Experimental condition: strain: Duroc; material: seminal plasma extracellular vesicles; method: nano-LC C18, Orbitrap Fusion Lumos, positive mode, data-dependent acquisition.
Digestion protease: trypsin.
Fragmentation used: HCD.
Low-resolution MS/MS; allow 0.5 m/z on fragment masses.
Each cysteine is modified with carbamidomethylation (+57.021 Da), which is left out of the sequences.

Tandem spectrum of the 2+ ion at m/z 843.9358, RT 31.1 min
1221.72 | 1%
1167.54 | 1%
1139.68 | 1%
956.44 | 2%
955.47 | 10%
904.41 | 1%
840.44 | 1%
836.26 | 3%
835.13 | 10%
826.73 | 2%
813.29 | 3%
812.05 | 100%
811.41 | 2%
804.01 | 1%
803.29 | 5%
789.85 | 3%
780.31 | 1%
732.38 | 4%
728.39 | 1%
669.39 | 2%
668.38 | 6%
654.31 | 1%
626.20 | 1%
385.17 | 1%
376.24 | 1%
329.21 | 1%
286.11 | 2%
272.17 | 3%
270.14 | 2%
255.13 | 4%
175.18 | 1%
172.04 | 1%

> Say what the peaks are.
272.17 (y2 +PR), 732.38 (y6), 172.04 (b2 +NG), 286.11 (b3 +N), 385.17 (b4 +V), 654.31 (b6 +LR), 840.44 (b8 +EG), 955.47 (b9 +D), 255.13 (y2-NH3), 835.13 (precursor-H2O++), 956.44 (b9 isotope)

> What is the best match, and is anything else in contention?
- NGNVLREGDLVTM[+15.9949]PR [0.99]

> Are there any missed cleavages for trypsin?
After R6; 1 in total.